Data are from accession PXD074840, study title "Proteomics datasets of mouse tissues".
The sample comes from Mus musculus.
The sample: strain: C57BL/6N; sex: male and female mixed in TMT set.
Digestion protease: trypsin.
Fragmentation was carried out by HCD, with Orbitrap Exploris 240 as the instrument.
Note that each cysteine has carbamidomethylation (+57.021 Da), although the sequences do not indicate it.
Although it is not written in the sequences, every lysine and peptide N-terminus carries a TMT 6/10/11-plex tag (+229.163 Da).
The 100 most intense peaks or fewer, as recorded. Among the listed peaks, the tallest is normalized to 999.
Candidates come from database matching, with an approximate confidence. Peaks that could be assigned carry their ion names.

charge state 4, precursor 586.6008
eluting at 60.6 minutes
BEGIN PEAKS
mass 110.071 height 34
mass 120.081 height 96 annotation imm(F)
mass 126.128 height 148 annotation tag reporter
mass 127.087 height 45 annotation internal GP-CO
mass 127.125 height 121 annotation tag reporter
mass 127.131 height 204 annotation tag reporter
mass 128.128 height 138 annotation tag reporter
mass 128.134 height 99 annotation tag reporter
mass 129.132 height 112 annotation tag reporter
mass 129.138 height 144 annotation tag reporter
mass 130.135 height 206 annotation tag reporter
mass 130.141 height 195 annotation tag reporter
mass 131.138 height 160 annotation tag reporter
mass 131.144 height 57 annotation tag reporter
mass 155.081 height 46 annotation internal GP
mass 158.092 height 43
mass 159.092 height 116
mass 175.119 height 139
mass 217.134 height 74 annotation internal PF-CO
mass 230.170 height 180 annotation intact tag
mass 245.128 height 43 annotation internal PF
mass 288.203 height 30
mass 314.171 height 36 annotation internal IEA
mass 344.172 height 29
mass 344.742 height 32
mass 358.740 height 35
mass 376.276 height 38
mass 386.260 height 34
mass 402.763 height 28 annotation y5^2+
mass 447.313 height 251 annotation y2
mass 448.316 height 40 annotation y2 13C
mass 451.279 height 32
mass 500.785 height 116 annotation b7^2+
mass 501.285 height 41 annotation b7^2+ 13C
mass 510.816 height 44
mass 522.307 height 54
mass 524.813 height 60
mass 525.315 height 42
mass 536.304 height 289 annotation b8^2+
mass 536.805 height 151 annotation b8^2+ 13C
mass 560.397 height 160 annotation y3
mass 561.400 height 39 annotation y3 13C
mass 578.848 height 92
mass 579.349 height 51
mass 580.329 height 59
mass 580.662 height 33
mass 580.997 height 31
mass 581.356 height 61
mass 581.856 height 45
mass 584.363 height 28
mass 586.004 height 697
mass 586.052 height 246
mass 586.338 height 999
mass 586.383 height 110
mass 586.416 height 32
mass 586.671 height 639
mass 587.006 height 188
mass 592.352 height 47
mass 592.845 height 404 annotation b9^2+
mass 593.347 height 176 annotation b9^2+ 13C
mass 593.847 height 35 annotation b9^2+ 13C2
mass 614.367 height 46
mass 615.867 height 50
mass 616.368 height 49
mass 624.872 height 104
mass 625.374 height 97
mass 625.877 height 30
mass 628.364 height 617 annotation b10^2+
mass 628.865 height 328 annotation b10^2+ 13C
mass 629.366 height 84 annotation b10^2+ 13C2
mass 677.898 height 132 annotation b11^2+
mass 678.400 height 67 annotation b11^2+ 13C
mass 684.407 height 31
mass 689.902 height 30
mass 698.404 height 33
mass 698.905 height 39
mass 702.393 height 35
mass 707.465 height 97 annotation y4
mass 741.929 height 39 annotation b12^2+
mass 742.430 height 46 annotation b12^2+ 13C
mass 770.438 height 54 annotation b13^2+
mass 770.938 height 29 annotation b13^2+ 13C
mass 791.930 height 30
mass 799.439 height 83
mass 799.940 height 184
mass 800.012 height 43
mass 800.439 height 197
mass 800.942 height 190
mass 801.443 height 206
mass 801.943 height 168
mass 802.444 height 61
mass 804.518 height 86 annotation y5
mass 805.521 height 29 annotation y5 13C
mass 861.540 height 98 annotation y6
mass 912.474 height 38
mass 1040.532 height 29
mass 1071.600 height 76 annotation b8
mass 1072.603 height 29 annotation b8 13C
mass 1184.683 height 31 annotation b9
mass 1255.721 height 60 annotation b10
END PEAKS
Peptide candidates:
1. GSRVEIEAIAVQGPFIKA, probability 99%
Error: +0.6 ppm
Explained intensity: 49%
Backbone bonds with an ion: 10 of 17
Species: Mus musculus
Neutral mass: 2342.374 Da
Order taken from the database: G1-E7, K17-A18